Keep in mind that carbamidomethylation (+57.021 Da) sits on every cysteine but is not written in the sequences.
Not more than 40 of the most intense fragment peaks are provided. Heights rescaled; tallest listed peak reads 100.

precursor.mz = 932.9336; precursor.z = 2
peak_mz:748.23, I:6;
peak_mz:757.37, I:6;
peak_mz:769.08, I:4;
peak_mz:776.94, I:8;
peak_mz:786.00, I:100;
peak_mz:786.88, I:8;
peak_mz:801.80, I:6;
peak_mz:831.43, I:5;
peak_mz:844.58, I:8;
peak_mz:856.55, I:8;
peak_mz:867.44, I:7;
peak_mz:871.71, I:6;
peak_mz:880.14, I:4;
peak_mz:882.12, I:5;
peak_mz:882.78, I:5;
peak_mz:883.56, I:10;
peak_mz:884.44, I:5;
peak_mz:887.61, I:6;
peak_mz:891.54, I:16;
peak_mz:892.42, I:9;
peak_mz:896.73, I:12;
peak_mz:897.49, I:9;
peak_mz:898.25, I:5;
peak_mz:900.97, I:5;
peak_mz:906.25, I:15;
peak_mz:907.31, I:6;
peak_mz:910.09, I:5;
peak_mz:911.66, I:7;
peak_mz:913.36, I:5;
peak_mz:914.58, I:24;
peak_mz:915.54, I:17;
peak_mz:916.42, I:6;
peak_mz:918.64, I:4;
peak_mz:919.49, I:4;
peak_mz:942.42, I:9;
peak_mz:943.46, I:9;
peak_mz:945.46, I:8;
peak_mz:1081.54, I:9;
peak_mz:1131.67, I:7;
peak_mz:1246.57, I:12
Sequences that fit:
1. MYPNLDADTSPDAIVDK, 0.90
Precursor mass error: -1.8 ppm; Bonds covered: 6 of 16; Neutral mass: 1863.853 Da
Fragment assignments:
peak_mz:748.23, I:6, ion:?;
peak_mz:757.37, I:6, ion:y7;
peak_mz:769.08, I:4, ion:?;
peak_mz:776.94, I:8, ion:?;
peak_mz:786.00, I:100, ion:y15++;
peak_mz:786.88, I:8, ion:?;
peak_mz:801.80, I:6, ion:?;
peak_mz:831.43, I:5, ion:?;
peak_mz:844.58, I:8, ion:y8;
peak_mz:856.55, I:8, ion:?;
peak_mz:867.44, I:7, ion:?;
peak_mz:871.71, I:6, ion:?;
peak_mz:880.14, I:4, ion:?;
peak_mz:882.12, I:5, ion:?;
peak_mz:882.78, I:5, ion:?;
peak_mz:883.56, I:10, ion:?;
peak_mz:884.44, I:5, ion:?;
peak_mz:887.61, I:6, ion:?;
peak_mz:891.54, I:16, ion:?;
peak_mz:892.42, I:9, ion:?;
peak_mz:896.73, I:12, ion:?;
peak_mz:897.49, I:9, ion:?;
peak_mz:898.25, I:5, ion:?;
peak_mz:900.97, I:5, ion:?;
peak_mz:906.25, I:15, ion:?;
peak_mz:907.31, I:6, ion:?;
peak_mz:910.09, I:5, ion:?;
peak_mz:911.66, I:7, ion:?;
peak_mz:913.36, I:5, ion:?;
peak_mz:914.58, I:24, ion:?;
peak_mz:915.54, I:17, ion:?;
peak_mz:916.42, I:6, ion:?;
peak_mz:918.64, I:4, ion:?;
peak_mz:919.49, I:4, ion:?;
peak_mz:942.42, I:9, ion:?;
peak_mz:943.46, I:9, ion:?;
peak_mz:945.46, I:8, ion:y9;
peak_mz:1081.54, I:9, ion:?;
peak_mz:1131.67, I:7, ion:y11;
peak_mz:1246.57, I:12, ion:y12

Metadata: The proteins were cleaved with trypsin. Method used for fragmentation: CID. Fragment masses are of low resolution, good to about 0.5 m/z.